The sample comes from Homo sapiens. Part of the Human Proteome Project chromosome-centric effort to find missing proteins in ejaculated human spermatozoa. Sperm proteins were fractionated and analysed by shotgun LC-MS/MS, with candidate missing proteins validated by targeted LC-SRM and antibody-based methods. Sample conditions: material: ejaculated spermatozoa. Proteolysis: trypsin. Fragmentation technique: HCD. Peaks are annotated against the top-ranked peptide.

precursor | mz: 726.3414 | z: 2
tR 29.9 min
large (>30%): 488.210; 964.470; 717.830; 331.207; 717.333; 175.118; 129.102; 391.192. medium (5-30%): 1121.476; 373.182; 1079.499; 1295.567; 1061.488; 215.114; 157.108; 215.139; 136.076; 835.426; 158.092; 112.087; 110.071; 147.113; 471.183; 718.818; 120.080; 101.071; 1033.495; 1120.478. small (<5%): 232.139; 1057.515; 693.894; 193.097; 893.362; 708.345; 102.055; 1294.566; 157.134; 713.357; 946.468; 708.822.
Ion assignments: b4 = 488.210, y8 = 964.470, p-NH3^2 = 717.830, y3 = 331.207, p-H2O^2 = 717.333, y1 = 175.118, b9 = 1121.476, b3 = 373.182, y9 = 1079.499, y11 = 1295.567, y9-H2O = 1061.488, y2-NH3 = 215.114, y1-H2O = 157.108, y7 = 835.426, y1-NH3 = 158.092, R-NH3 immonium = 112.087, b4-NH3 = 471.183, F immonium = 120.080, y2 = 232.139, b7 = 893.362, E immonium = 102.055, y8-H2O = 946.468
Sequence: RSEN(deam)EEFVEVGR (prob. 99%)
Molecular formula: C60H94N18O24
Precursor error: -0.4 ppm
From protein: cAMP-dependent protein kinase type I-alpha regulatory subunit (PRKAR1A, P10644)
Position in protein: 306-317
Residues the ladder does not order: S2-E3, E6-F7, V8-E9